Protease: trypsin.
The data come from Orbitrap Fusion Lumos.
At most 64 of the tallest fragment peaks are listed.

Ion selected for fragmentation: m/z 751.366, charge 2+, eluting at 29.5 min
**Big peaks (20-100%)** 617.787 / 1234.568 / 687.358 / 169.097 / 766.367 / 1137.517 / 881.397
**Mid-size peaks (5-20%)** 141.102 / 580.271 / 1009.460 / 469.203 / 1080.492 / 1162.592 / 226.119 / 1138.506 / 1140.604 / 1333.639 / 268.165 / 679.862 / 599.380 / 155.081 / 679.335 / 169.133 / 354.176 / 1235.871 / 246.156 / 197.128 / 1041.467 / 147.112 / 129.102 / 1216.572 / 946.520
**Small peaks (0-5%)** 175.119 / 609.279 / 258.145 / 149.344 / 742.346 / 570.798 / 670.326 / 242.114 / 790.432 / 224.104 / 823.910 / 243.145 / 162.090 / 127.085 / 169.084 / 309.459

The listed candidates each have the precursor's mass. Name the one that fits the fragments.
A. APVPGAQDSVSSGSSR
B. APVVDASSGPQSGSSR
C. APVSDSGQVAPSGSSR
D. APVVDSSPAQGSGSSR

APVPGAQDSVSSGSSR, labeled A.

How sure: very high
Fragment assignments:
175.119  y1+
580.271  y6+
679.335  y7+
766.367  y8+
881.397  y9+
1009.460  y10+
1080.492  y11+
1137.517  y12+
1234.568  y13+
617.787  y13++
1333.639  y14+
169.097  b2+
268.165  b3+
1216.572  y13-H2O+
609.279  y13-NH3++
141.102  a2+
127.085  PG-CO internal
155.081  PG internal
169.133  PV-CO internal
197.128  PV internal
226.119  PGA internal
354.176  PGAQ internal
469.203  PGAQD internal